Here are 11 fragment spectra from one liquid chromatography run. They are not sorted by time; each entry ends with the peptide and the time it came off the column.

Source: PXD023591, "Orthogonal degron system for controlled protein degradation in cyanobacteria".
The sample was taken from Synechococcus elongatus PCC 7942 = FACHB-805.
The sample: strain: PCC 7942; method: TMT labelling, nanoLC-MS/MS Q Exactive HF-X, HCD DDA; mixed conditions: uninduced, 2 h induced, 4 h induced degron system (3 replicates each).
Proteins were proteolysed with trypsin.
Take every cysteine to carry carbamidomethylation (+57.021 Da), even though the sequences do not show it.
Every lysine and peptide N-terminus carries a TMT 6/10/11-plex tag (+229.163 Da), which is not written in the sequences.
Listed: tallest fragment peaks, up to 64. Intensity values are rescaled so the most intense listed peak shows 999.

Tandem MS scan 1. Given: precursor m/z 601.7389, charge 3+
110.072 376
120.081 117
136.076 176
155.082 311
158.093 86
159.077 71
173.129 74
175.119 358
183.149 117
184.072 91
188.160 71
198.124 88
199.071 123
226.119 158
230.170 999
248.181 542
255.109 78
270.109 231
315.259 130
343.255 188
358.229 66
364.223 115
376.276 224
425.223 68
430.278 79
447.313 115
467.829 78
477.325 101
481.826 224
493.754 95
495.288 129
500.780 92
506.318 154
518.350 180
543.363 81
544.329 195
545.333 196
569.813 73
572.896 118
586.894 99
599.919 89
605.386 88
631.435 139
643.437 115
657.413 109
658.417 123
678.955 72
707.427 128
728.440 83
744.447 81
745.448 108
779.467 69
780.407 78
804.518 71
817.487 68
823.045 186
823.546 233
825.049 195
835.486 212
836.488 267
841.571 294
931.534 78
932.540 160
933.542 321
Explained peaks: 376.276 y1 +K, 447.313 y2 +A, 518.350 y3 +A, 631.435 y4 +L, 841.571 y6 +PI, 599.919 y7++ +K, 343.255 b1 +L, 506.318 b2 +Y, 605.386 b3 +V, 481.826 b4++ +K, 586.894 b6++ +PI, 643.437 b7++ +L, 678.955 b8++ +A, 315.259 a1, 136.076 imm Y, 230.170 intact tag
Possible identities:
1) LYVKPILAAK (0.99)
RT: 59.9 min

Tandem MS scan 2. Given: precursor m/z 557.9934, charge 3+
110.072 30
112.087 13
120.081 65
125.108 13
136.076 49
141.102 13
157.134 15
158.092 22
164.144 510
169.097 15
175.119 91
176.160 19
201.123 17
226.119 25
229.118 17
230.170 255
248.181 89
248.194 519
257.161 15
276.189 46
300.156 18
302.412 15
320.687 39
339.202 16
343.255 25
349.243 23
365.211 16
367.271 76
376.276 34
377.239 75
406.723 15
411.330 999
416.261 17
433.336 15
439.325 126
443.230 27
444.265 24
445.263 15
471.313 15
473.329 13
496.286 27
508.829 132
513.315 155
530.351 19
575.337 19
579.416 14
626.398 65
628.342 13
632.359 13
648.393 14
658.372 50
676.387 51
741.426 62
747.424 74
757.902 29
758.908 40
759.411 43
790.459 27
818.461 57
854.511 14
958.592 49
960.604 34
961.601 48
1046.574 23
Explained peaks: 175.119 y1 +R, 416.261 y4 +AGL, 513.315 y5 +P, 257.161 y5++, 626.398 y6 +I, 741.426 y7 +D, 854.511 y8 +I, 377.239 b1 +F, 575.337 b3 +PT, 676.387 b4 +T, 747.424 b5 +A, 818.461 b6 +A, 1046.574 b8 +ID, 158.092 y1-NH3, 496.286 y5-NH3, 658.372 b4-H2O, 349.243 a1, 648.393 a4, 226.119 int(PAG), 300.156 int(PTT), 339.202 int(IPAG), 112.087 imm R-NH3, 120.081 imm F, 230.170 intact tag
Possible identities:
1) FPTTAAIDIPAGLR (0.99)
RT: 77.5 min

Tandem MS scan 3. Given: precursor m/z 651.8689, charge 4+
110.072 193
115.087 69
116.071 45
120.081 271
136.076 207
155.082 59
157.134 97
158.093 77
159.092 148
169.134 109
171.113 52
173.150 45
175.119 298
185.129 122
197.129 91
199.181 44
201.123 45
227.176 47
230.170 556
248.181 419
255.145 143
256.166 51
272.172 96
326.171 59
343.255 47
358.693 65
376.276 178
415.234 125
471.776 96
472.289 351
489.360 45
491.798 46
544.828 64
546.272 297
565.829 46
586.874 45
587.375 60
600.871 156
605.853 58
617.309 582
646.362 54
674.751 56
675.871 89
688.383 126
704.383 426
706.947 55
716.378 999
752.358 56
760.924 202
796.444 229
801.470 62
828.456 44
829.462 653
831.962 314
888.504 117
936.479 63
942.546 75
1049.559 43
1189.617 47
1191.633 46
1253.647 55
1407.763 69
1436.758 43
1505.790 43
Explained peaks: 175.119 y1 +R, 272.172 y2 +P, 472.289 y4 +SL, 565.829 y7++ +KWD, 675.871 y9++ +GY, 1407.763 y10 +G, 704.383 y10++, 760.924 y11++ +I, 796.444 y12++ +A, 831.962 y13++ +A, 888.504 y14++ +L, 546.272 b3 +NSD, 617.309 b4 +A, 716.378 b5 +V, 829.462 b6 +L, 942.546 b7 +L, 158.093 y1-NH3, 255.145 y2-NH3, 688.383 a5, 801.470 a6, 157.134 int(LA-CO), 171.113 int(AV), 185.129 int(LA), 199.181 int(LL-CO), 201.123 int(SL), 227.176 int(LL), 256.166 int(LAA), 136.076 imm Y, 159.092 imm W, 230.170 intact tag
Possible identities:
1) NSDAVLLAAIGGYKWDSLPR (0.99)
RT: 86.6 min

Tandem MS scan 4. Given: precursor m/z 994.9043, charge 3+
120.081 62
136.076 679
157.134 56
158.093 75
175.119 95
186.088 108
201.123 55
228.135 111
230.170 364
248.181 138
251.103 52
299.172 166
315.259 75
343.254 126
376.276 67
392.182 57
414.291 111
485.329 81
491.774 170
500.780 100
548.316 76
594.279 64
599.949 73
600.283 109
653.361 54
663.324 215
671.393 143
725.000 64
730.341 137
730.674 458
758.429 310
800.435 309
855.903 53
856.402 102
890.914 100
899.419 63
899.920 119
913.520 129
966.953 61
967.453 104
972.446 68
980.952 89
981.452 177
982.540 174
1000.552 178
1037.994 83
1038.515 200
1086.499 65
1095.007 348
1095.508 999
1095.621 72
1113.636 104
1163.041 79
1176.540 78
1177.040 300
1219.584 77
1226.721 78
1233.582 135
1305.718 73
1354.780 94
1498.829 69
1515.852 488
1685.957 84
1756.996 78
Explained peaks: 175.119 y1 +R, 663.324 y5, 1305.718 y9, 653.361 y9++, 1515.852 y11 +PI, 758.429 y11++, 1685.957 y13 +GI, 1756.996 y14 +A, 343.254 b1 +I, 414.291 b2 +A, 485.329 b3 +A, 671.393 b5 +GE, 800.435 b6 +E, 913.520 b7 +I, 1000.552 b8 +S, 1113.636 b9 +L, 1226.721 b10 +L, 1354.780 b12 +AG, 158.093 y1-NH3, 1498.829 y11-NH3, 982.540 b8-H2O, 1095.621 b9-H2O, 315.259 a1, 230.170 intact tag
Possible identities:
1) IAAGEEISLLAGIPIGIKDNLCTR (0.99)
RT: 94.2 min

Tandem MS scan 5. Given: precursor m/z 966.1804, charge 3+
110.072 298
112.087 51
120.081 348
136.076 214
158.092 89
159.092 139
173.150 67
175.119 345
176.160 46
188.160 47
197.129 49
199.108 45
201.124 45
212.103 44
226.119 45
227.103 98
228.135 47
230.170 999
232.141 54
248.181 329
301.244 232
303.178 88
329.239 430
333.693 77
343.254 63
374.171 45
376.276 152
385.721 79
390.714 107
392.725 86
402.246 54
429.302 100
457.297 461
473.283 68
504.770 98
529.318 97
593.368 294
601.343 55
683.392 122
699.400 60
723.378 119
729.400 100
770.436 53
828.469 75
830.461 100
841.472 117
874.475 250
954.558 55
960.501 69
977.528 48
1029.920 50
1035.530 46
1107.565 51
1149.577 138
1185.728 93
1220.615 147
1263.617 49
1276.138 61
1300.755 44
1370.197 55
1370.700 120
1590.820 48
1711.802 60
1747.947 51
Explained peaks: 175.119 y1 +R, 232.141 y2 +G, 303.178 y3 +A, 402.246 y4 +V, 473.283 y5 +A, 601.343 y6 +Q, 729.400 y7 +Q, 828.469 y8 +V, 1185.728 y9 +K, 593.368 y9++, 1300.755 y10 +D, 1747.947 y14, 874.475 y14++, 960.501 y16++ +GD, 1107.565 y18++ +FF, 1220.615 y20++ +PE, 329.239 b1 +V, 457.297 b2 +Q, 683.392 b4 +PE, 830.461 b5 +F, 977.528 b6 +F, 1149.577 b8 +GD, 1263.617 b10 +GG, 1711.802 b13 +WFD, 158.092 y1-NH3, 1276.138 y21-NH3++, 301.244 a1, 429.302 a2, 199.108 int(PE-CO), 226.119 int(QP), 227.103 int(PE), 228.135 int(VQ), 374.171 int(PEF), 112.087 imm R-NH3, 120.081 imm F, 159.092 imm W, 230.170 intact tag
Possible identities:
1) VQPEFFGDGGWFDKVQQAVAGR (0.99)
RT: 90.7 min

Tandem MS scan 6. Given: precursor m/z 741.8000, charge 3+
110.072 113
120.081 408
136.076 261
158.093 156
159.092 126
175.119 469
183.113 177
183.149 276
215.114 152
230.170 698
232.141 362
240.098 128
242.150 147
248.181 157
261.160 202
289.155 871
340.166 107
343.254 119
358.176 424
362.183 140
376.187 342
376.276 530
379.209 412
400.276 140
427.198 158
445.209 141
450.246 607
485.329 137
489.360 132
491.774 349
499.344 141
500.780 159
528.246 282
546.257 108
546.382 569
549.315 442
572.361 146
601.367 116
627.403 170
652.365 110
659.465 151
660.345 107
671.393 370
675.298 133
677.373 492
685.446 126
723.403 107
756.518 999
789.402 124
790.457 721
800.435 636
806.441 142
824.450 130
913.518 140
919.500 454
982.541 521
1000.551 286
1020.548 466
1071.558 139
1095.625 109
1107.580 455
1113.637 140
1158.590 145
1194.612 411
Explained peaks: 376.276 y1 +K, 489.360 y2 +I, 546.382 y3 +G, 659.465 y4 +I, 756.518 y5 +P, 343.254 b1 +I, 485.329 b3 +AA, 671.393 b5 +GE, 800.435 b6 +E, 913.518 b7 +I, 1000.551 b8 +S, 1113.637 b9 +L, 982.541 b8-H2O, 1095.625 b9-H2O, 242.150 int(LAG), 230.170 intact tag
Possible identities:
1) IAAGEEISLLAGIPIGIK (0.99)
RT: 102.3 min

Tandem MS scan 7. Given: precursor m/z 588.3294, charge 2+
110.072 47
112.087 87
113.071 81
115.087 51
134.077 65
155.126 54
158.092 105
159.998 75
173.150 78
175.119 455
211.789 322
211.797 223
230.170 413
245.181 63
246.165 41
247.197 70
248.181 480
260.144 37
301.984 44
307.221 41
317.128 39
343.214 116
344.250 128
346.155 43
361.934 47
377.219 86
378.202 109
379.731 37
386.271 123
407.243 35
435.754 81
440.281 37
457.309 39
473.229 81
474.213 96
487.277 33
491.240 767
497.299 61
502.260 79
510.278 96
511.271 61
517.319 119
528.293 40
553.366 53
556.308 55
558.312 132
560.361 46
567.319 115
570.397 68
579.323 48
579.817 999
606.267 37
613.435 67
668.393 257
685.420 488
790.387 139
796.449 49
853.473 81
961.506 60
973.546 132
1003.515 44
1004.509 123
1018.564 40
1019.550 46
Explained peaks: 175.119 y1 +R, 491.240 y4 +QGM, 606.267 y5 +D, 790.387 y7 +AI, 386.271 b1 +R, 457.309 b2 +A, 570.397 b3 +I, 685.420 b4 +D, 343.214 b4++, 407.243 b5++ +Q, 435.754 b6++ +G, 158.092 y1-NH3, 346.155 y3-NH3, 473.229 y4-H2O, 474.213 y4-NH3, 440.281 b2-NH3, 553.366 b3-NH3, 668.393 b4-NH3, 796.449 b5-NH3, 853.473 b6-NH3, 579.323 prec-H2O++, 579.817 prec-NH3++, 317.128 int(QGM), 112.087 imm R-NH3, 230.170 intact tag
Possible identities:
1) RAIDQGMR (0.99)
RT: 16.3 min

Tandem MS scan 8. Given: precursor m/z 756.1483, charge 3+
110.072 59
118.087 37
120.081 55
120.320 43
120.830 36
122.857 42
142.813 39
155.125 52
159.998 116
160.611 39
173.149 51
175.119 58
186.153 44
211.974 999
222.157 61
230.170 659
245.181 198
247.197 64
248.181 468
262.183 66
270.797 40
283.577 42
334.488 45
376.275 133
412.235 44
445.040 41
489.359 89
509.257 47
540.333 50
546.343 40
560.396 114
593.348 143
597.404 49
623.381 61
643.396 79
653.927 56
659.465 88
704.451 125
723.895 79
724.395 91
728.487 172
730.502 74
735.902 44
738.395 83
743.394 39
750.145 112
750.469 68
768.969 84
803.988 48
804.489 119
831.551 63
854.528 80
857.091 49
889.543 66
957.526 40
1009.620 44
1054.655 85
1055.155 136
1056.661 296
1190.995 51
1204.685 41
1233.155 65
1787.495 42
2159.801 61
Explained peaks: 376.275 y1 +K, 489.359 y2 +L, 245.181 y2++, 560.396 y3 +A, 659.465 y4 +V, 730.502 y5 +A, 831.551 y6 +T, 653.927 b5++, 768.969 b7++ +ET, 804.489 b8++ +A, 889.543 b10++ +VA, 1204.685 y9-NH3, 750.145 prec-H2O+++, 750.469 prec-NH3+++, 120.081 imm F, 230.170 intact tag
Possible identities:
1) KKTFNETAVALK (0.99)
RT: 39.9 min

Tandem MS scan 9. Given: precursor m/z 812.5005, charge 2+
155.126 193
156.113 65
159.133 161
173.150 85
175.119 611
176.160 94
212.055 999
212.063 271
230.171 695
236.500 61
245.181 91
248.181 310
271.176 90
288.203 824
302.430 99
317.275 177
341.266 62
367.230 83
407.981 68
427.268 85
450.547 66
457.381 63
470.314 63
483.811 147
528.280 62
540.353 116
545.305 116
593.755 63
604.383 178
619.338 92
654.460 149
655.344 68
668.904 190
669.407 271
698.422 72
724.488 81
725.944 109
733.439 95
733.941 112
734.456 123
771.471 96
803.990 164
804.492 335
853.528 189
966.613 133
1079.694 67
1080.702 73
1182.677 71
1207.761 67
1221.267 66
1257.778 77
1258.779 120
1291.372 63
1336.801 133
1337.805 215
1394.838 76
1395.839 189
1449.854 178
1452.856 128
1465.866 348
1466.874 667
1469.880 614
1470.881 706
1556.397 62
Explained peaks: 175.119 y1 +R, 288.203 y2 +I, 545.305 y4 +QE, 771.471 y6 +LI, 1257.778 y8 +KE, 367.230 b1 +H, 724.488 b2 +K, 853.528 b3 +E, 966.613 b4 +L, 483.811 b4++, 1079.694 b5 +I, 540.353 b5++, 1207.761 b6 +Q, 604.383 b6++, 1336.801 b7 +E, 668.904 b7++, 271.176 y2-NH3, 528.280 y4-NH3, 803.990 prec-NH3++, 230.171 intact tag, 669.407 b7++ isotope, 1080.702 b5 isotope, 1337.805 b7 isotope
Possible identities:
1) HKELIQEIR (0.99)
RT: 26.7 min

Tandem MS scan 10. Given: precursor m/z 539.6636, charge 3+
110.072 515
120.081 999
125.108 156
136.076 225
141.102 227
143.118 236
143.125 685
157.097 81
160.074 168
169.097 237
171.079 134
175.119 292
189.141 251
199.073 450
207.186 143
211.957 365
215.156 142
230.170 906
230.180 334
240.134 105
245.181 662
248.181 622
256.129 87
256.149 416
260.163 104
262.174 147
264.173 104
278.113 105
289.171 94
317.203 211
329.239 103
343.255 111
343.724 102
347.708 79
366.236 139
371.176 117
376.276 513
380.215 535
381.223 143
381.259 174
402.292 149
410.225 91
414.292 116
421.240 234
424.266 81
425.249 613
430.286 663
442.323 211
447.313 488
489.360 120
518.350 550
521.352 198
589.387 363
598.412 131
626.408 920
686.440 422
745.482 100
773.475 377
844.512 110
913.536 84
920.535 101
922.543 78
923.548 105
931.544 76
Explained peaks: 376.276 y1 +K, 447.313 y2 +A, 518.350 y3 +A, 589.387 y4 +A, 686.440 y5 +P, 343.724 y5++, 317.203 b1 +S, 430.286 b2 +I, 626.408 b4 +PV, 773.475 b5 +F, 844.512 b6 +A, 931.544 b7 +S, 913.536 b7-H2O, 402.292 a2, 598.412 a4, 745.482 a5, 240.134 int(PAA), 256.129 int(ASP), 120.081 imm F, 230.170 intact tag
Possible identities:
1) SIPVFASPAAAK (0.99)
RT: 61.5 min

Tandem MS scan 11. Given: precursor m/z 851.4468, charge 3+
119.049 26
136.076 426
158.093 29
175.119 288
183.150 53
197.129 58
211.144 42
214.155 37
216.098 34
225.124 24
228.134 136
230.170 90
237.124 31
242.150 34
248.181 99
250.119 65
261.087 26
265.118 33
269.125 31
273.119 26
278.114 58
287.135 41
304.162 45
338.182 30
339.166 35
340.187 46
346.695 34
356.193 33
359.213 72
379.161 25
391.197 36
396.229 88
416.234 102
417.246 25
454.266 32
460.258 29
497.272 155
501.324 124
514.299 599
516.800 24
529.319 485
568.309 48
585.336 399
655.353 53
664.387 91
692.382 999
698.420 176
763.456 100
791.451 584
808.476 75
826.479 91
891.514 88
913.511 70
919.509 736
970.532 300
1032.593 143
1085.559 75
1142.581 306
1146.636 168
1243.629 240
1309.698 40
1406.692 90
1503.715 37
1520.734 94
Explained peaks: 175.119 y1 +R, 304.162 y2 +E, 417.246 y3 +L, 514.299 y4 +P, 585.336 y5 +A, 698.420 y6 +I, 826.479 y7 +Q, 913.511 y8 +S, 970.532 y9 +G, 1085.559 y10 +D, 1142.581 y11 +G, 1243.629 y12 +T, 1406.692 y13 +Y, 1520.734 y14 +N, 359.213 b1 +E, 416.234 b2 +G, 529.319 b3 +I, 692.382 b4 +Y, 791.451 b5 +V, 919.509 b6 +Q, 1032.593 b7 +I, 1146.636 b8 +N, 1309.698 b9 +Y, 158.093 y1-NH3, 287.135 y2-NH3, 497.272 y4-NH3, 568.309 y5-NH3, 1503.715 y14-NH3, 501.324 a3, 664.387 a4, 763.456 a5, 891.514 a6, 183.150 int(PL-CO), 211.144 int(PL), 214.155 int(QI-CO), 216.098 int(SQ), 228.134 int(VQ), 237.124 int(YT-CO), 242.150 int(QI), 250.119 int(NY-CO), 265.118 int(YT), 273.119 int(GSQ), 278.114 int(NY), 340.187 int(PLE), 356.193 int(QIN), 379.161 int(NYT), 391.197 int(YVQ), 136.076 imm Y, 230.170 intact tag
Possible identities:
1) EGIYVQINYTGDGSQIAPLER (0.99)
RT: 76.3 min